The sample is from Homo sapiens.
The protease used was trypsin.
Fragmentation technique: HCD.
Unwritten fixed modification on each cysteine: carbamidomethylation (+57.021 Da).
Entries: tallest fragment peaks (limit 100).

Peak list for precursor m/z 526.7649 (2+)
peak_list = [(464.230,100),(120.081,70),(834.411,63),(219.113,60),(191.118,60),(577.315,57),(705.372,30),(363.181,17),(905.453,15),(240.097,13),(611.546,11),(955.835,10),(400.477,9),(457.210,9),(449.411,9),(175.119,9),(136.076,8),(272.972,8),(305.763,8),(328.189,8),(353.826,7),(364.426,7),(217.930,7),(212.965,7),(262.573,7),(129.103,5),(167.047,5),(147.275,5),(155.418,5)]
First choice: FAQ(+0.98)QITGMR, probability 99%
Modified residues: deamidation on Q3; Chemical formula: C45H73N13O14S; Calculated monoisotopic mass: 1051.5121 Da; Source protein: Ras-related protein Rab-12 (RAB12, Q6IQ22); Taxon: Homo sapiens; Measured neutral mass: 1051.515 Da; Order not fixed by the main ion series: G7-M8
Annotated peaks: 175.119 = y1, 363.181 = y3, 464.230 = y4, 577.315 = y5, 705.372 = y6, 834.411 = y7, 905.453 = y8, 219.113 = b2, 191.118 = a2, 120.081 = F immonium